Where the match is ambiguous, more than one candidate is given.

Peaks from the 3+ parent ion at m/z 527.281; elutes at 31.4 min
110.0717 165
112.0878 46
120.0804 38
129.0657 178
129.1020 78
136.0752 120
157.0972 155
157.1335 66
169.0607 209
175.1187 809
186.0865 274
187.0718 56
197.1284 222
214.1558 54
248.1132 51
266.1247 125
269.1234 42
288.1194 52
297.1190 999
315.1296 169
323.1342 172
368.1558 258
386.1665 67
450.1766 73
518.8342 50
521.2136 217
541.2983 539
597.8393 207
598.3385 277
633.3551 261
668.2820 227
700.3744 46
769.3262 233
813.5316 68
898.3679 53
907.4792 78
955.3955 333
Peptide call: DAAGAIVALEHSRNR, fairly high, 90%; EGQAIGAHVTLRGDR, very low, 5%
PTMs: none
Elemental formula: C65H110N24O22
Intensity explained: 60%
Protein: Type IV secretion protein Rhs (RSA3_15680, A0A147F3R2)
Residues: 320-334
Residues whose order the peaks leave open: D1-A2, A3-G4, V7-N14
Fragment matches for the first candidate:
297.1190 b4-H2O
175.1187 y1
541.2983 y9²⁺
598.3385 y10²⁺ iso1
633.3551 y11²⁺
368.1558 b5-H2O
169.0607 b2-H2O
597.8393 y10²⁺
129.0657 int AG
315.1296 b4
110.0717 Imm-H
386.1665 b5
187.0718 b2
112.0878 Imm-R-NH3
Apparently also in the isolation window: VGETFAC(cam)DR, 2+, precursor 527.73. Ions: b2 157.0972, y3 450.1766, y4 521.2136, y5 668.2820, y6 769.3262, y7 898.3679, y8 955.3955

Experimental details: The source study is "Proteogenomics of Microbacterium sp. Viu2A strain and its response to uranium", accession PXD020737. Biological source: Microbacterium sp. Experimental condition: strain: Viu2A. The proteins underwent trypsin digestion. Run on Q Exactive HF.